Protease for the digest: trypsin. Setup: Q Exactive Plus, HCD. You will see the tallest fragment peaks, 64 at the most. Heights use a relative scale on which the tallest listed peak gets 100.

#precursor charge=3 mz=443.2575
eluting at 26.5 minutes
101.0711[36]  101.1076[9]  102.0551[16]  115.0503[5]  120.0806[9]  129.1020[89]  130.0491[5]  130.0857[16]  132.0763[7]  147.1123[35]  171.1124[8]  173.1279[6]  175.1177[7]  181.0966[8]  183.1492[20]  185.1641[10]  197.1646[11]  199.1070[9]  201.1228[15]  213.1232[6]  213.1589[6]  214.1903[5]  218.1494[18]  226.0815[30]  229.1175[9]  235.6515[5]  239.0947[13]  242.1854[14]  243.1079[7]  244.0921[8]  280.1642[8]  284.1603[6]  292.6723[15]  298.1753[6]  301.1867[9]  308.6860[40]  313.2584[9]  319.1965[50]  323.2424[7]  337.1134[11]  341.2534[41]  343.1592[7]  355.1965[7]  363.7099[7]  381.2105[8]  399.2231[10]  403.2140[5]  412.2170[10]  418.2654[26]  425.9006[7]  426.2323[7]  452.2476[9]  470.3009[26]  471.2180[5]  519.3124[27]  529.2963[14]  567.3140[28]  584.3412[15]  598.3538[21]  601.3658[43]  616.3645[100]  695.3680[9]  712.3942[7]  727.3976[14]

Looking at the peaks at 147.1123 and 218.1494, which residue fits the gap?
With a residue mass of 71.0371, alanine (A) matches the gap of 71.0371.

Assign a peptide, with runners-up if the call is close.
KIVENQPTVTAK
P(correct): 99%

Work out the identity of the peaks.
616.36 (y6); 129.10 (y1-H2O); 319.20 (y3); 341.25 (b3); 308.69 (y6^2); 101.07 (immonium Q); 147.11 (y1); 226.08 (int(EN-H2O)); 567.31 (b5-NH3); 519.31 (y5); 418.27 (y4); 470.30 (b4); 598.35 (y6-H2O); 218.15 (y2); 130.09 (y1-NH3); 102.06 (immonium E); 201.12 (y2-NH3); 584.34 (b5); 292.67 (b5^2); 727.40 (y7-NH3); 242.19 (b2); 399.22 (int(PTVT)); 185.16 (int(IV-CO)); 313.26 (a3); 101.11 (a1); 199.11 (int(PT)); 695.37 (b6-NH3); 301.19 (y3-H2O); 229.12 (int(VE)); 181.10 (int(PT-H2O)); 244.09 (int(EN)); 171.11 (int(PT-CO)); 280.16 (int(PTV-H2O)); 343.16 (int(VEN)); 243.11 (int(NQ)); 712.39 (b6); 426.23 (int(QPTV)); 363.71 (y7-H2O^2); 323.24 (b3-H2O); 213.16 (int(IV)); 298.18 (int(PTV)); 284.16 (b5-NH3^2); 235.65 (b4^2); 471.22 (int(VENQ)); 214.19 (a2)

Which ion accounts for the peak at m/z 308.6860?
You are looking at y6^2 at m/z 308.6860, which corresponds to the last 6 residues (PTVTAK), charge 2+.

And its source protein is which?
Uncharacterized protein (AXG93_2742s1040, A0A176VHY4), residues 227 to 238 (other genes whose proteins hold it: 1).

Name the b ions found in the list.
b2, b3, b4, b5 and b6.